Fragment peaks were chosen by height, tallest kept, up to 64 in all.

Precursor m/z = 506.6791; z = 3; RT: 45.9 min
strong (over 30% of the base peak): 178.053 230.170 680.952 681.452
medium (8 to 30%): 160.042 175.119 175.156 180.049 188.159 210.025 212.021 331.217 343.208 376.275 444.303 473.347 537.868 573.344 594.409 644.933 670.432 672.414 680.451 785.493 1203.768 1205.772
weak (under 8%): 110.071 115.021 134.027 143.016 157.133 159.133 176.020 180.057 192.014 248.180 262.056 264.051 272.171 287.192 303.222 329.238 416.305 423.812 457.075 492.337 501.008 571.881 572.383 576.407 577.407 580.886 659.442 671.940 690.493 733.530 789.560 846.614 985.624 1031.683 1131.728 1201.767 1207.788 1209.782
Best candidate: (+229.16)-TLEVLK(+229.16)K(+229.16)
Confidence: moderate
Not ruled out: (+229.16)-TIEVIK(+229.16)K(+229.16) (very weak)
I/L variants: identical fragment masses.
Fragment assignments, taking the likeliest candidate: {"230.170": "whole tag", "303.222": "a(1)", "331.217": "b(1)", "376.275": "y(1)", "416.305": "a(2)", "423.812": "y(3)^2", "444.303": "b(2)", "473.347": "y(4)^2", "501.008": "parent-17^3", "537.868": "y(5)^2", "571.881": "b(6)^2", "572.383": "b(6)^2 13C", "573.344": "b(3)", "594.409": "y(6)^2", "672.414": "b(4)", "733.530": "y(2)", "785.493": "b(5)", "846.614": "y(3)"}

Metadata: Proteins were proteolysed with trypsin.